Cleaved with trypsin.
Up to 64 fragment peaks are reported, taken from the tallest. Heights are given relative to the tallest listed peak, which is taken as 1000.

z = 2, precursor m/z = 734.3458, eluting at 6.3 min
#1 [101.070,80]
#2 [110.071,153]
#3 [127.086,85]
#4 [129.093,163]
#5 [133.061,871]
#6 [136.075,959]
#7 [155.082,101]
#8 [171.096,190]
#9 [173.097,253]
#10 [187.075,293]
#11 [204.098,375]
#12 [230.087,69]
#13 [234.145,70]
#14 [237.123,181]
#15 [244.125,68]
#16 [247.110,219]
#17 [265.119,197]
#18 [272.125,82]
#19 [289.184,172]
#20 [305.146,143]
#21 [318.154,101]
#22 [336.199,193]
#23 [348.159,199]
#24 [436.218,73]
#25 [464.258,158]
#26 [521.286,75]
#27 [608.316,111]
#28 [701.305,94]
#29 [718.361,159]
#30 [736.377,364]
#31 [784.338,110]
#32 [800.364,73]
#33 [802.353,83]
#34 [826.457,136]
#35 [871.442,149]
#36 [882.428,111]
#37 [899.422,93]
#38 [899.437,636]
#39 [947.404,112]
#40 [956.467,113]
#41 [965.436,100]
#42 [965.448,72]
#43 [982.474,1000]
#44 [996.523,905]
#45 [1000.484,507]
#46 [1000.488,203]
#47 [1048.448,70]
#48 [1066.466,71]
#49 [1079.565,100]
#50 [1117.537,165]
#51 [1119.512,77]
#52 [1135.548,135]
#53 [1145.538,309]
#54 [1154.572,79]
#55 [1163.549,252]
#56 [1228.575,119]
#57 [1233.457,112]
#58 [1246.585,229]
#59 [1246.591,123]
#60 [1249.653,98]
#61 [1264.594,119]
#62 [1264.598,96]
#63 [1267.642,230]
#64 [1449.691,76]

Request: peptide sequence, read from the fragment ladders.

For the precursor at m/z 734.3458 in charge state 2+, the neutral mass is 1466.677 Da.

y series from the C-terminal end, starting value H2O + H+ (19.018):
y1 133.061: +114.043 = N
y2 204.098: +71.037 = A
y3 305.146: +101.048 = T
y? 947.404: +642.258 = an unread stretch
From the final y ion to the whole peptide (MH+): 520.28 = an unread stretch

b series, N-terminal residue first, counted from a proton (1.007):
b? 336.199: +335.192 = an unread stretch
b? 464.258: +128.059 = Q
b? 521.286: +57.028 = G
b? 608.316: +87.030 = S
b? 736.377: +128.061 = Q
b? 899.437: +163.060 = Y
b? 1000.484: +101.047 = T
b? 1163.549: +163.065 = Y
b? 1264.594: +101.045 = T
The whole peptide (MH+ - H2O) lies 185.08 above the last b ion, matching maybe A + N, or G + Q; order not shown

The steps fix <gap 335.192>QGSQYTYTAN, where a mass stands for residues that they leave open.

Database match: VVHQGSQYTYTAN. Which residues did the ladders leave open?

335.192: VVH, 335.196 by calculation
Its calculated mass is 1466.679 Da, and the precursor gives 1466.677.

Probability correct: 99%
Ions assigned: 133.061: y1, 204.098: y2, 305.146: y3, 947.404: y8, 336.199: b3, 464.258: b4, 521.286: b5, 608.316: b6, 736.377: b7, 899.437: b8, 1000.484: b9, 1163.549: b10, 1264.594: b11, 718.361: b7-18, 982.474: b9-18, 1145.538: b10-18, 1246.585: b11-18, 871.442: a8, 1135.548: a10, 237.123: internal-YT-28, 247.110: internal-YT-18, 265.119: internal-YT, 101.070: imm(Q), 110.071: imm(H), 136.075: imm(Y)